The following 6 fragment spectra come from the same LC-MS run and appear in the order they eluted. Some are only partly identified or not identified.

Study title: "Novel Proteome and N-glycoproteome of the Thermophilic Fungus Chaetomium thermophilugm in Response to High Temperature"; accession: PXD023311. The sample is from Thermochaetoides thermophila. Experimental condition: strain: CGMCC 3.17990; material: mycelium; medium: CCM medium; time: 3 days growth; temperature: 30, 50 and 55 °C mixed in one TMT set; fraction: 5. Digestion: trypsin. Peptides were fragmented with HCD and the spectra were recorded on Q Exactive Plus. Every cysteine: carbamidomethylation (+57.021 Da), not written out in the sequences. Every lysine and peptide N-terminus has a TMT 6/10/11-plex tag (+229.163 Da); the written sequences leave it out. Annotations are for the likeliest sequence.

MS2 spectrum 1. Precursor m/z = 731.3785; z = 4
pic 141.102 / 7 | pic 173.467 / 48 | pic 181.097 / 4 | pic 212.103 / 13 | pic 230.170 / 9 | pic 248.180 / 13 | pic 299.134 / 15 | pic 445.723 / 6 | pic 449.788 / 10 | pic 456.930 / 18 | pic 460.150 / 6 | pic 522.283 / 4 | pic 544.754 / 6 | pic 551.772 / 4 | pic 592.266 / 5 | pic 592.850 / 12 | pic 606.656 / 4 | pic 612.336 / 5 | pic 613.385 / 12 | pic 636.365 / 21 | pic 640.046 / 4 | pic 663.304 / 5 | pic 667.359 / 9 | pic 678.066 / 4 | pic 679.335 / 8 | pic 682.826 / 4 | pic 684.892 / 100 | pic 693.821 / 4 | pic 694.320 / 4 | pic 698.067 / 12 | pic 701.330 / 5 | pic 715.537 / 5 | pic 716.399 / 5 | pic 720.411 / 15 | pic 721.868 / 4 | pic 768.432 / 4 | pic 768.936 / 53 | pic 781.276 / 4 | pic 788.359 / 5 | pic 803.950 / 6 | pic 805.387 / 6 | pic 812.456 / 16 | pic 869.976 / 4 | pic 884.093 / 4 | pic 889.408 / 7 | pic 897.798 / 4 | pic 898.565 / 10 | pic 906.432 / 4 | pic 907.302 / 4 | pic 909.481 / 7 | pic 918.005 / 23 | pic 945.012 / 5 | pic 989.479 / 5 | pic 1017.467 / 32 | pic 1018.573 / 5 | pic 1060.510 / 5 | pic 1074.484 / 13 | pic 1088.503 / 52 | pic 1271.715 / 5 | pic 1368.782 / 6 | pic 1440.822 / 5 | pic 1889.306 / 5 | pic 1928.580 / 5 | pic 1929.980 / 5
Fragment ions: no assignments
Best candidate: unassigned

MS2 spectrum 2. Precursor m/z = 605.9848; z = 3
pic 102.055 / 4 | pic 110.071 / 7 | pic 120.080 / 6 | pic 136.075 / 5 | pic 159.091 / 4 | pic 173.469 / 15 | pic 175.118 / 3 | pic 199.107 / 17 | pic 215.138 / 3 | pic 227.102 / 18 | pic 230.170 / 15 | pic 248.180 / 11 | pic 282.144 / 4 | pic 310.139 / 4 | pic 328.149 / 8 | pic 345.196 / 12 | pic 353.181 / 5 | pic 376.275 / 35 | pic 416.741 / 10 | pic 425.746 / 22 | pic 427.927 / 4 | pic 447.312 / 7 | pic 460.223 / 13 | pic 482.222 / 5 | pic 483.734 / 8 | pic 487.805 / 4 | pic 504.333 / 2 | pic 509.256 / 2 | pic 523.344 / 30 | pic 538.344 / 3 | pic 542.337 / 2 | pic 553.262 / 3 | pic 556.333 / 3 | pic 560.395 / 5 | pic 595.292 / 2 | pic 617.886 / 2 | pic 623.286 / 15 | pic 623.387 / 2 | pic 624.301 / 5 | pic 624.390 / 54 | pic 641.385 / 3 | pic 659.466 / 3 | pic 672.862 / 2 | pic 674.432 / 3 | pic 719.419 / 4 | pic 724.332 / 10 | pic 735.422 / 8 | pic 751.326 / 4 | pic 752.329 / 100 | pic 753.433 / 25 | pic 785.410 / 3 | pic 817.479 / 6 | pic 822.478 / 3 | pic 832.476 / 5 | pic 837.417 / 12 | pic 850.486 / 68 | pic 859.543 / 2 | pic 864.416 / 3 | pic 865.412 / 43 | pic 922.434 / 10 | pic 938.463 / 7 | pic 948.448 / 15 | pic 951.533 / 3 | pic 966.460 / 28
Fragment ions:
m/z 376.275: y1
m/z 523.344: y2
m/z 624.390: y3
m/z 753.433: y4
m/z 850.486: y5
m/z 425.746: y5(2+)
m/z 951.533: y6
m/z 345.196: b1
m/z 460.223: b2
m/z 623.286: b3
m/z 752.329: b4
m/z 865.412: b5
m/z 966.460: b6
m/z 735.422: y4-H2O
m/z 832.476: y5-H2O
m/z 416.741: y5-H2O(2+)
m/z 948.448: b6-H2O
m/z 595.292: a3
m/z 724.332: a4
m/z 837.417: a5
m/z 938.463: a6
m/z 199.107: internal TP
m/z 215.138: internal IT
m/z 227.102: internal PE
m/z 310.139: internal TPE-H2O
m/z 328.149: internal TPE
m/z 102.055: imm E
m/z 120.080: imm F
m/z 136.075: imm Y
m/z 230.170: cleaved tag
Best candidate: N[Deamidated]DYEITPETFK
Reliability: high, 99%
Could also be: none
Taxon: Chaetomium thermophilum

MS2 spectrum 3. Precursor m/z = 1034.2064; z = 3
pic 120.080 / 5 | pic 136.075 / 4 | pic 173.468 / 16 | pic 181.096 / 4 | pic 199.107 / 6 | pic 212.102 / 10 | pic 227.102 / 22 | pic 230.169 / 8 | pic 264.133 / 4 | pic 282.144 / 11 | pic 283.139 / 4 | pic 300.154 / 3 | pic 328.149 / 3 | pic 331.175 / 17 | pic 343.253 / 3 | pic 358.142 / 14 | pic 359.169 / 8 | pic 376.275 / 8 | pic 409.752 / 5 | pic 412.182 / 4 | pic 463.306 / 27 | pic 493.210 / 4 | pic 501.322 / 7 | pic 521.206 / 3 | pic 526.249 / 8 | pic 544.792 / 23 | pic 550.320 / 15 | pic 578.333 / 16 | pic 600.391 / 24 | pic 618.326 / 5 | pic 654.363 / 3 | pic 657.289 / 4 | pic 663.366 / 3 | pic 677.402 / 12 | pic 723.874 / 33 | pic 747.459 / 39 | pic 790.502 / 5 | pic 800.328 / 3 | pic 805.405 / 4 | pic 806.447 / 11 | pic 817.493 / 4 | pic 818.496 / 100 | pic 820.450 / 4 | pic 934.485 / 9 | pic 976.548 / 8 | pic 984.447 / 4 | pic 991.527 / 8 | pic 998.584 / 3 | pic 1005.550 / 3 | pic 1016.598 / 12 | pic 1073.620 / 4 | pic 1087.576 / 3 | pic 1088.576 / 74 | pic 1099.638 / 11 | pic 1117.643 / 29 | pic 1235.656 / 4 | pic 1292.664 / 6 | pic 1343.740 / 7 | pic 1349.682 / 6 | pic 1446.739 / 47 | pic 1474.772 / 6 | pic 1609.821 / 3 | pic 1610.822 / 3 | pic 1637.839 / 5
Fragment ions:
m/z 376.275: y1
m/z 463.306: y2
m/z 578.333: y3
m/z 677.402: y4
m/z 806.447: y5
m/z 991.527: y7
m/z 1088.576: y8
m/z 544.792: y8(2+)
m/z 618.326: y9(2+)
m/z 1292.664: y10
m/z 1349.682: y11
m/z 1446.739: y12
m/z 723.874: y12(2+)
m/z 805.405: y13(2+)
m/z 343.253: b1
m/z 501.322: b3
m/z 600.391: b4
m/z 747.459: b5
m/z 818.496: b6
m/z 1016.598: b8
m/z 1117.643: b9
m/z 1343.740: b11
m/z 998.584: b8-H2O
m/z 1099.638: b9-H2O
m/z 790.502: a6
m/z 181.096: internal PT-H2O
m/z 199.107: internal PT
m/z 212.102: internal PGG
m/z 227.102: internal PE
m/z 282.144: internal PTT-H2O
m/z 283.139: internal PGQ
m/z 300.154: internal PTT
m/z 328.149: internal TPE
m/z 359.169: internal PGGF
m/z 412.182: internal PGQE
m/z 526.249: internal PTTPE
m/z 120.080: imm F
m/z 136.075: imm Y
m/z 230.169: cleaved tag
Best candidate: ISAVFAPTTPEM[Oxidation]YPGGFPGQEVDSK at M+1
Reliability: fairly high, 90%
Could also be: none
Taxon: Chaetomium thermophilum

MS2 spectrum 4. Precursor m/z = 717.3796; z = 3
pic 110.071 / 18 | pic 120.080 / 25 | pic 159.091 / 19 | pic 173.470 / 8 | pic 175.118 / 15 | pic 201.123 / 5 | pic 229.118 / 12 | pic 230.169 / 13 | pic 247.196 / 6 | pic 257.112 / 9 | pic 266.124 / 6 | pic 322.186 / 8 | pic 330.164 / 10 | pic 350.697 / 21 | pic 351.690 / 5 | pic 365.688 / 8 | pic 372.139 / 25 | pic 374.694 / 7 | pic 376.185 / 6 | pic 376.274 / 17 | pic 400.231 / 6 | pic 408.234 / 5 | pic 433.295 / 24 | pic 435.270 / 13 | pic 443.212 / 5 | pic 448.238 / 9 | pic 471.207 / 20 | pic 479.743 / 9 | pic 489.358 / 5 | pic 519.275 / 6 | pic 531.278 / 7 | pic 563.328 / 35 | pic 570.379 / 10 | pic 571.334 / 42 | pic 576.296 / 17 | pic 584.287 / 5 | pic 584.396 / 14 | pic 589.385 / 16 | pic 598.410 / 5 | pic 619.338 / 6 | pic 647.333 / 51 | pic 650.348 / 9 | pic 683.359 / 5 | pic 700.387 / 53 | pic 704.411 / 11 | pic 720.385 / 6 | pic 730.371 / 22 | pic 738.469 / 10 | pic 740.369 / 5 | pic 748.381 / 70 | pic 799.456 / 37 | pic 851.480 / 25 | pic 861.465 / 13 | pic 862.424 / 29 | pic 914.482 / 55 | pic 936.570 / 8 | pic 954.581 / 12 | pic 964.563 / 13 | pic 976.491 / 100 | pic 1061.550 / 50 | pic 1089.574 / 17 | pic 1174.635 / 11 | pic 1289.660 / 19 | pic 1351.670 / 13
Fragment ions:
m/z 175.118: y1
m/z 322.186: y2
m/z 435.270: y3
m/z 563.328: y4
m/z 700.387: y5
m/z 350.697: y5(2+)
m/z 799.456: y6
m/z 400.231: y6(2+)
m/z 914.482: y7
m/z 1061.550: y8
m/z 531.278: y8(2+)
m/z 1174.635: y9
m/z 1289.660: y10
m/z 448.238: b1
m/z 519.275: b2
m/z 576.296: b3
m/z 647.333: b4
m/z 748.381: b5
m/z 861.465: b6
m/z 976.491: b7
m/z 1089.574: b8
m/z 1351.670: b10
m/z 683.359: y5-NH3
m/z 730.371: b5-H2O
m/z 619.338: a4
m/z 720.385: a5
m/z 201.123: internal ID-CO
m/z 229.118: internal ID
m/z 266.124: internal HQ
m/z 330.164: internal TID
m/z 376.185: internal DLF
m/z 110.071: imm H
m/z 120.080: imm F
m/z 159.091: imm W
m/z 230.169: cleaved tag
Best candidate: W[Dioxidation]AGATIDLFDVHQLFR
Reliability: fairly high, 90%
Could also be: none
Taxon: Chaetomium thermophilum

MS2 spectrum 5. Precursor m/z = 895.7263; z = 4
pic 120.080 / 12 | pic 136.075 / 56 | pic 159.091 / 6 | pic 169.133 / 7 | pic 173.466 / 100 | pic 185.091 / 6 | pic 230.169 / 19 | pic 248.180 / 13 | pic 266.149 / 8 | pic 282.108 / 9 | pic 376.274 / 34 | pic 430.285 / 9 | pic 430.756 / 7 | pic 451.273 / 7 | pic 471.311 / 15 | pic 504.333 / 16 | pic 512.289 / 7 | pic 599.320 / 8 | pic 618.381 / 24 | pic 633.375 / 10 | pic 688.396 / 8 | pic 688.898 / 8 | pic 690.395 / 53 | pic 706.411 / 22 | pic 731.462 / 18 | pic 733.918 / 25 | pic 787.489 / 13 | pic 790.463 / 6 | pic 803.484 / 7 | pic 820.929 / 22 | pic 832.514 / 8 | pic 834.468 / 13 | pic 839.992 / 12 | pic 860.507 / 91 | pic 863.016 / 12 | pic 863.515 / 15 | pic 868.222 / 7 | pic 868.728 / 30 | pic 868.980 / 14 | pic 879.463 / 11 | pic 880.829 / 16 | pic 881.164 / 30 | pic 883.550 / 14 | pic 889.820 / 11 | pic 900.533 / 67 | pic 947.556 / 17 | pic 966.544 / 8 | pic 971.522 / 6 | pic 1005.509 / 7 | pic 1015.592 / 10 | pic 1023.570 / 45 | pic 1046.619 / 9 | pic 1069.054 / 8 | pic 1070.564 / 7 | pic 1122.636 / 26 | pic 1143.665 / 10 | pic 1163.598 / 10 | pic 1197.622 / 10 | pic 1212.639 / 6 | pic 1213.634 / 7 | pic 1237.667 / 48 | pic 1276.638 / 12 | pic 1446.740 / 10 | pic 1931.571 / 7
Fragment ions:
m/z 376.274: y1
m/z 504.333: y2
m/z 633.375: y3
m/z 690.395: y4
m/z 803.484: y5
m/z 900.533: y6
m/z 1276.638: y9
m/z 1446.740: y11
m/z 471.311: b3
m/z 618.381: b4
m/z 731.462: b5
m/z 860.507: b6
m/z 1023.570: b7
m/z 1122.636: b8
m/z 1237.667: b9
m/z 1212.639: y9-CH4SO
m/z 1070.564: y18-H2O(2+)
m/z 832.514: a6
m/z 185.091: internal PS
m/z 120.080: imm F
m/z 136.075: imm Y
m/z 230.169: cleaved tag
m/z 1213.634: y9-CH4SO isotope
Best candidate: GIAFLEYVDPSVSNVAIQGLNDM[Oxidation]PLGEQK at M+1
Reliability: fairly high, 95%
Could also be: none
Taxon: Chaetomium thermophilum

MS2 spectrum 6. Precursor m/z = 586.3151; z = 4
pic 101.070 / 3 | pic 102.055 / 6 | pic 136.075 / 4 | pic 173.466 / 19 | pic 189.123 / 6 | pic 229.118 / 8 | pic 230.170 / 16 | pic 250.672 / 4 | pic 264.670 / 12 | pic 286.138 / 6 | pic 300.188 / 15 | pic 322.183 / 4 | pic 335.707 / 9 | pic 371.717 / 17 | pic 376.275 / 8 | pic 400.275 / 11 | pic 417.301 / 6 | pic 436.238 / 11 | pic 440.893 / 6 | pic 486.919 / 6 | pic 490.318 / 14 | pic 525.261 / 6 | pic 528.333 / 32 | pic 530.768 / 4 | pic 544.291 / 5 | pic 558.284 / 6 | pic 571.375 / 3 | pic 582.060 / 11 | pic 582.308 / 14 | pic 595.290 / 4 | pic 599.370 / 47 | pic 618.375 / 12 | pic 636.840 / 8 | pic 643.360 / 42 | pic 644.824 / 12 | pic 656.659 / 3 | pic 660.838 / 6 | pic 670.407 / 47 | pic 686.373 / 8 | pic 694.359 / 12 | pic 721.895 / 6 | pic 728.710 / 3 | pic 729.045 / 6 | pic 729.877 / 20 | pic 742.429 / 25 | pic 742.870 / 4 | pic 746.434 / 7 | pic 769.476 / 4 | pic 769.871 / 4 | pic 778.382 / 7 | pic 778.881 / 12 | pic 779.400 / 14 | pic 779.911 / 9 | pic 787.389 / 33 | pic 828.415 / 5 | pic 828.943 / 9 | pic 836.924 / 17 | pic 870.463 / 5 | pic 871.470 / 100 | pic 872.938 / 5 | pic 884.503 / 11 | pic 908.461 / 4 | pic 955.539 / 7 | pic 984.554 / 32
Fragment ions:
m/z 376.275: y1
m/z 490.318: y2
m/z 618.375: y3
m/z 746.434: y4
m/z 595.290: y7(2+)
m/z 644.824: y8(2+)
m/z 694.359: y9(2+)
m/z 729.877: y10(2+)
m/z 787.389: y11(2+)
m/z 836.924: y12(2+)
m/z 400.275: b2
m/z 528.333: b3
m/z 599.370: b4
m/z 670.407: b5
m/z 769.476: b6
m/z 884.503: b7
m/z 955.539: b8
m/z 778.382: y11-H2O(2+)
m/z 778.881: y11-NH3(2+)
m/z 828.415: y12-NH3(2+)
m/z 571.375: a4
m/z 582.060: prec-NH3(4+)
m/z 286.138: internal AVD
m/z 101.070: imm Q
m/z 136.075: imm Y
m/z 230.170: cleaved tag
m/z 582.308: prec-NH3(4+) isotope
Best candidate: GIQAAVDAVVEYLQQNK with a calcium ion in place of two protons (+37.947 Da) (unlocalised)
Reliability: fairly high, 90%
Could also be: none
Taxon: Chaetomium thermophilum